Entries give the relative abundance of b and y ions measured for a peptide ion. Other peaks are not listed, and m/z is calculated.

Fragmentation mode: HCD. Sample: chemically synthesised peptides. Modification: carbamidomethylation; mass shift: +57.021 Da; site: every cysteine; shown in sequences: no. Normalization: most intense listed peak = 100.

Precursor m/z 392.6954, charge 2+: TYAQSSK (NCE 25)
520.273	100 (y5)
683.336	19 (y6)
265.118	15 (b2)
321.177	9 (y3)
449.235	8 (y4)
342.172	6 (y6^2+)
147.113	3 (y1)
234.145	3 (y2)
336.155	2 (b3)

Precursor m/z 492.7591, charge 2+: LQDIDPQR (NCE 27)
743.368	100 (y6)
400.230	56 (y3)
242.150	40 (b2)
357.177	17 (b3)
515.257	17 (y4)
628.341	16 (y5)
436.217	9 (y7^2+)
871.427	6 (y7)
175.119	3 (y1)
585.288	3 (b5)
470.261	2 (b4)

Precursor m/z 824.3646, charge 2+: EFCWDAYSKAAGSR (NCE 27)
686.309	100 (y12^2+)
1025.501	72 (y10)
910.474	57 (y9)
1211.580	51 (y11)
676.374	50 (y7)
839.437	48 (y8)
437.149	39 (b3)
461.247	28 (y5)
759.843	28 (y13^2+)
606.294	18 (y11^2+)
1371.611	18 (y12)
390.210	17 (y4)
589.342	14 (y6)
319.172	12 (y3)
809.292	10 (b6)
277.118	9 (b2)
455.741	8 (y9^2+)
738.255	7 (b5)
175.119	6 (y1)
972.356	5 (b7)
1258.520	5 (b10)
1329.557	5 (b11)
513.254	4 (y10^2+)
623.228	3 (b4)
262.151	2 (y2)
1386.578	1 (b12)
1473.610	1 (b13)

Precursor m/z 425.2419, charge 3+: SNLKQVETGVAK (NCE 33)
475.287	100 (y5)
218.150	94 (y2)
202.082	69 (b2)
147.113	57 (y1)
571.320	56 (b5)
374.240	55 (y4)
604.330	38 (y6)
315.166	26 (b3)
831.457	25 (y8)
703.398	23 (y7)
670.388	21 (b6)
317.218	19 (y3)
443.261	17 (b4)
480.280	17 (y9^2+)
159.113	3 (y3^2+)

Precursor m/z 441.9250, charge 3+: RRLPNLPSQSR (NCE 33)
574.294	100 (y5)
477.242	29 (y4)
175.119	24 (y1)
287.651	23 (y5^2+)
319.198	23 (b5^2+)
584.333	15 (y10^2+)
467.783	13 (b8^2+)
531.812	13 (b9^2+)
375.740	10 (b6^2+)
687.378	10 (y6)
157.108	8 (b2^2+)
898.474	8 (y8)
390.210	6 (y3)
262.151	4 (y2)
637.389	4 (b5)
801.421	4 (y7)
213.650	3 (b3^2+)
1011.558	3 (y9)
313.210	2 (b2)
424.267	2 (b7^2+)

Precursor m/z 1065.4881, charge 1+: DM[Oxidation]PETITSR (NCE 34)
577.330	100 (y5)
950.461	75 (y8)
175.119	62 (y1)
803.426	50 (y7)
262.151	17 (y2)
363.199	17 (y3)
476.283	17 (y4)
263.070	12 (b2)
590.213	8 (b5)
489.165	4 (b4)

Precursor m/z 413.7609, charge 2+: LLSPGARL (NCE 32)
600.346	100 (y6)
513.314	55 (y5)
257.161	33 (y5^2+)
227.175	27 (b2)
416.262	23 (y4)
713.430	14 (y7)
300.677	5 (y6^2+)
314.207	4 (b3)
359.240	3 (y3)
695.420	2 (b7)
288.203	1 (y2)
348.214	1 (b7^2+)

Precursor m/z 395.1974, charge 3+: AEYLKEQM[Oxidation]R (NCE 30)
354.179	100 (y5^2+)
707.350	88 (y5)
579.255	86 (y4)
410.721	67 (y6^2+)
201.087	58 (b2)
492.253	58 (y7^2+)
450.213	23 (y3)
175.119	22 (y1)
820.435	16 (y6)
556.774	10 (y8^2+)
364.150	1 (b3)

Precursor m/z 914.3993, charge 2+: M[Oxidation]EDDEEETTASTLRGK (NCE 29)
934.532	100 (y9)
661.399	70 (y6)
1063.574	67 (y10)
732.436	59 (y7)
833.484	59 (y8)
1192.617	55 (y11)
277.085	37 (b2)
507.139	36 (b4)
776.360	36 (y14^2+)
1321.659	35 (y12)
392.112	32 (b3)
574.367	27 (y5)
1551.713	25 (y14)
1436.686	22 (y13)
636.182	20 (b5)
360.235	16 (y3)
765.224	15 (b6)
718.847	14 (y13^2+)

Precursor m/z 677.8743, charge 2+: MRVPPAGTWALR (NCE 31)
968.531	100 (y9)
484.769	80 (y9^2+)
288.149	64 (b2)
1067.600	54 (y10)
175.119	53 (y1)
387.217	37 (b3)
871.478	21 (y8)
1180.630	16 (b11)
810.429	13 (b8)
534.276	10 (b10^2+)
436.243	8 (y8^2+)
498.758	7 (b9^2+)
996.508	7 (b9)
612.354	5 (y11^2+)
703.389	5 (y6)
709.381	4 (b7)
288.203	3 (y2)
545.319	3 (y4)
590.818	3 (b11^2+)
652.360	3 (b6)
774.426	3 (y7)
484.270	2 (b4)

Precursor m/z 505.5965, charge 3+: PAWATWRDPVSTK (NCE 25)
673.846	100 (y11^2+)
709.365	65 (y12^2+)
169.097	21 (b2)
580.807	21 (y10^2+)
531.314	20 (y5)
492.738	13 (b8^2+)
545.288	8 (y9^2+)
147.113	4 (y1)
335.193	4 (y3)
355.176	4 (b3)
248.160	3 (y2)
426.214	2 (b4)
494.764	2 (y8^2+)
527.261	2 (b5)
541.264	2 (b9^2+)
590.799	2 (b10^2+)
634.315	2 (b11^2+)
646.341	1 (y6)

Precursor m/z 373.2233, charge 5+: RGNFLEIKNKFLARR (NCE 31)
328.173	100 (b3)
516.825	95 (y8^2+)
452.777	91 (y7^2+)
475.241	88 (b4)
175.119	80 (y1)
573.367	36 (y9^2+)
395.756	27 (y6^2+)
214.130	26 (b2)
382.580	17 (y9^3+)
637.888	17 (y10^2+)
331.708	12 (y5^2+)
344.886	12 (y8^3+)
425.595	9 (y10^3+)
515.341	9 (y4)
563.330	9 (b14^3+)
463.289	8 (y11^3+)
662.410	8 (y5)
402.257	6 (y3)
258.174	5 (y4^2+)
511.296	5 (b13^3+)
588.325	5 (b5)

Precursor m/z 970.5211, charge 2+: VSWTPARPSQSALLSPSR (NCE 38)
1142.616	100 (y11)
175.119	39 (y1)
359.204	22 (y3)
446.236	18 (y4)
733.907	17 (y14^2+)
798.426	16 (b7)
784.431	13 (y15^2+)
1581.838	11 (b15)
474.235	7 (b4)
1466.807	7 (y14)
830.473	6 (y8)
1381.722	5 (b13)
187.108	4 (b2)
373.187	4 (b3)

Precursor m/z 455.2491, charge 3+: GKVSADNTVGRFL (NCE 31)
492.293	100 (y4)
591.361	37 (y5)
186.124	16 (b2)
558.288	8 (b6)
672.331	7 (b7)
285.192	6 (b3)
773.379	6 (b8)
692.409	5 (y6)
296.184	4 (y5^2+)
372.224	4 (b4)
443.261	4 (b5)
132.102	3 (y1)
279.170	3 (y2)
387.193	3 (b8^2+)
435.271	2 (y3)
540.278	1 (y10^2+)